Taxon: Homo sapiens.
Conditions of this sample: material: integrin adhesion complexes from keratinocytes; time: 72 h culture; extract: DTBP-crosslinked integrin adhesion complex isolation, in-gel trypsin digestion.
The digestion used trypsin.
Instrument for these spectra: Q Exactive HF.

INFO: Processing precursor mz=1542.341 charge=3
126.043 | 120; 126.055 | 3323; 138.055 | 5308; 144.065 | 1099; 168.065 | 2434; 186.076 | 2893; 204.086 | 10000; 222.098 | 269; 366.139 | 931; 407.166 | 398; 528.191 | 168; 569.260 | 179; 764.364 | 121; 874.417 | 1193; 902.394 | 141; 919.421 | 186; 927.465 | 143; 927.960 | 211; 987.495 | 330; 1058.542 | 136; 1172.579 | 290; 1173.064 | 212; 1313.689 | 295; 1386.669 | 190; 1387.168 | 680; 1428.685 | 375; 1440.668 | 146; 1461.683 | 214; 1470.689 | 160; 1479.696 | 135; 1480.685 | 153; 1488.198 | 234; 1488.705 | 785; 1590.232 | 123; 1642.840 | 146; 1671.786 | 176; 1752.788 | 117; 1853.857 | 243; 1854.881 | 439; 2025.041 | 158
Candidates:
1. NISDGFDGIPDNVDAALALPAHSYSGR with an N-glycan of about 1851 Da, composition not settled, taking the precursor as the M+2 isotope peak: 90%
Peak annotations:
HexNAc fragment oxonium	138.055
HexNAc fragment oxonium	144.065
HexNAc-2H2O oxonium	168.065
HexNAc-H2O oxonium	186.076
HexNAc oxonium	204.086
HexHexNAc oxonium	366.139
Hex2HexNAc oxonium	528.191
y5	569.260
y8	874.417
b9-17	902.394
b9	919.421
y18(2+)	927.465
y18(2+) M+1	927.960
y9	987.495
y10	1058.542
y13	1313.689
Y0(2+)	1386.669
Y1(2+)	1488.198
Y1(2+) M+1	1488.705